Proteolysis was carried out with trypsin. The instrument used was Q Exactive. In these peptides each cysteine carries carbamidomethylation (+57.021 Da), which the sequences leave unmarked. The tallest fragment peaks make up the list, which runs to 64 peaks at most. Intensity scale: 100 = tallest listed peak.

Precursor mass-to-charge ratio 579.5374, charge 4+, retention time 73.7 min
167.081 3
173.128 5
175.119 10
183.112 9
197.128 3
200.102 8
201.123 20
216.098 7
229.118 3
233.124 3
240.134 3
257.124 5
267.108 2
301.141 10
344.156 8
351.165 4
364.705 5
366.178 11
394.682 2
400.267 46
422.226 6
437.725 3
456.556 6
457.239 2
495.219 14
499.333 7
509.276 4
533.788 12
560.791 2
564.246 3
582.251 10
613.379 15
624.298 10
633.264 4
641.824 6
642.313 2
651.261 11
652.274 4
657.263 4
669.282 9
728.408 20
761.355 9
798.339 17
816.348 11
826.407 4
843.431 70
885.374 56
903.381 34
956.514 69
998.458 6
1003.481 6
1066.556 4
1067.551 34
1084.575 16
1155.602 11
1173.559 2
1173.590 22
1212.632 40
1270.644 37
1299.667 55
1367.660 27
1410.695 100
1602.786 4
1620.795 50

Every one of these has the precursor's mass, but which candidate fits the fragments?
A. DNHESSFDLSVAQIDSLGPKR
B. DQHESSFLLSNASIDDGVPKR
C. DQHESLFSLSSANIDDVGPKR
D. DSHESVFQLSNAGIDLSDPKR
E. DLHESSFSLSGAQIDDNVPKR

Best fit: E

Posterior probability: 0.99
Assigned peaks: y1 (175.12), int(VP) (197.13), int(AQ) (200.10), a2 (201.12), int(SGA) (216.10), b2 (229.12), int(GAQ) (257.12), int(HE) (267.11), int(SGAQ) (344.16), y6^2+ (364.71), b3 (366.18), y3 (400.27), y7^2+ (422.23), b4 (495.22), y4 (499.33), y9-H2O^2+ (533.79), b5-H2O (564.25), b5 (582.25), y5 (613.38), y12-NH3^2+ (641.82), b6 (669.28), y6 (728.41), b7-H2O (798.34), b7 (816.35), y7-NH3 (826.41), y7 (843.43), b8-H2O (885.37), b8 (903.38), y8 (956.51), b9-H2O (998.46), y9-H2O (1066.56), y9-NH3 (1067.55), y9 (1084.58), y10 (1155.60), y11 (1212.63), y12 (1299.67)